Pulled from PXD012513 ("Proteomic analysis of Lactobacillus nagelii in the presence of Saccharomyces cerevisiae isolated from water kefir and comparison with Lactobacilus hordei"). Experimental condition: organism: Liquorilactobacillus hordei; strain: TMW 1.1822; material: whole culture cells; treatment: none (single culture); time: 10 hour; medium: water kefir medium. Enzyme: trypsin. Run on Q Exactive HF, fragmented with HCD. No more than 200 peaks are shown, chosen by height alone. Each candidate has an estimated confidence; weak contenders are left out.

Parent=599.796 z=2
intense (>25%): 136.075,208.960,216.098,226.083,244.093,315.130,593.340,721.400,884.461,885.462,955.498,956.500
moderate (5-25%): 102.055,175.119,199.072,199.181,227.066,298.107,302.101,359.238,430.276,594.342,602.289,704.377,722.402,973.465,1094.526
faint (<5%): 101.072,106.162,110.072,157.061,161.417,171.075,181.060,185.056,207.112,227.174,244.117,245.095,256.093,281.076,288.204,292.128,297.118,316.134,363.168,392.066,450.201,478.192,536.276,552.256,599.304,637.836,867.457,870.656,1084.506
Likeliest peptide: NEAYQYAALR
Probability: 99%
Lower-ranked matches: none close
Modified residues: none; Elemental formula: C53H79N15O17; Bonds covered: 8 of 9; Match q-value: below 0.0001; Precursor neutral mass: 1197.577 Da; Stretches of unproven order: N1-E2
Fragment assignments:
* 244.09 = b2
* 955.50 = y8
* 884.46 = y7
* 315.13 = b3
* 721.40 = y6
* 593.34 = y5
* 216.10 = a2
* 136.08 = immonium Y
* 956.50 = y8 iso1
* 885.46 = y7 iso1
* 226.08 = b2-H2O
* 430.28 = y4
* 175.12 = y1
* 359.24 = y3
* 102.06 = immonium E
* 722.40 = y6 iso1
* 594.34 = y5 iso1
* 298.11 = b3-NH3
* 704.38 = y6-NH3
* 227.07 = b2-NH3
* 478.19 = b4
* 292.13 = int YQ
* 288.20 = y2
* 297.12 = b3-H2O
* 316.13 = b3 iso1
* 245.10 = b2 iso1
* 450.20 = a4
* 101.07 = immonium Q
* 363.17 = int AYQ